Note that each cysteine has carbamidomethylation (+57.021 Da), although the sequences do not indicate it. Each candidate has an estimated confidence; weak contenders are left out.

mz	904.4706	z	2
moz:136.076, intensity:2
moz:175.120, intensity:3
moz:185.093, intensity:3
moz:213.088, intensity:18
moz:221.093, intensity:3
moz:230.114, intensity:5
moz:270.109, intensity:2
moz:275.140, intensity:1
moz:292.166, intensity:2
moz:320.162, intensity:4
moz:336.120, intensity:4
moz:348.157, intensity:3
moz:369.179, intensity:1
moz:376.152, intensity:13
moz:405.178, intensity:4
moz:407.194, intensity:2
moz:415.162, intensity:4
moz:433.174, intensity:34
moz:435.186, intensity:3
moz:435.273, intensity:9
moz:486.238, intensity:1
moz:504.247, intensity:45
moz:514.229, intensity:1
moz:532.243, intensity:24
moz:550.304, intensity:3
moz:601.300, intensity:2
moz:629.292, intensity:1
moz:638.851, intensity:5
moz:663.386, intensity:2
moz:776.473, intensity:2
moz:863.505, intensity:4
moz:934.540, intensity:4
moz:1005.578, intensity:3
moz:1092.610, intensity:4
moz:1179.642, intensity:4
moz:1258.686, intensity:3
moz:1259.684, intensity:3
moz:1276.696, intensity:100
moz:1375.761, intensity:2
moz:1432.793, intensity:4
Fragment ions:
  136.076 imm Y
  175.120 y1
  185.093 a2
  213.088 b2
  221.093 internal YG
  230.114 internal SAA
  320.162 internal YGV
  336.120 internal DYG
  348.157 a3
  376.152 b3
  405.178 a4
  415.162 b4-H2O
  433.174 b4
  435.273 y3
  504.247 a5
  514.229 b5-H2O
  532.243 b5
  550.304 y4
  601.300 a6
  629.292 b6
  638.851 y12++
  663.386 y5
  776.473 y6
  863.505 y7
  934.540 y8
  1005.578 y9
  1092.610 y10
  1179.642 y11
  1258.686 y12-H2O
  1259.684 y12-H2O iso1
  1276.696 y12
  1375.761 y13
  1432.793 y14
Candidate peptides: {"PDYGVPSSAASLIDFLR": "99%"}
Mods: none | Molecular formula: C82H126N20O26 | Calculated monoisotopic mass: 1806.9152 Da | Precursor mass error: +6.3 ppm | Bond coverage: 14 of 16 | From protein: Tyrosine-protein phosphatase non-receptor type 9 (PTPN9, P43378) | Organism: Homo sapiens | Measured neutral mass: 1806.927 Da

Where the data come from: The sample material stems from Homo sapiens. The peptide ions were fragmented by HCD.